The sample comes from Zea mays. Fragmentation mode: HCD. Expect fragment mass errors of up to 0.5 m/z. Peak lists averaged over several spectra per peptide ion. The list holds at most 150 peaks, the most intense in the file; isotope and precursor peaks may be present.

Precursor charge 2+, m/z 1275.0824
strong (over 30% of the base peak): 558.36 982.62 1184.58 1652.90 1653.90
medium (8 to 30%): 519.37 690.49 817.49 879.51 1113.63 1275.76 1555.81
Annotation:
b4-NH3	519.37
y6	690.49
b7-H2O	879.51
y8	982.62
y9	1113.63
y10	1184.58
y14	1555.81
y15	1652.90
y15+i	1653.90
Candidate peptides: {"QFPYM[Oxidation]VDPNTGVAMYESDDIIK": 0.90}
Chemical formula: C113H169N25O38S2 | Monoisotopic mass: 2548.1502 Da | Backbone bonds with an ion: 6 of 21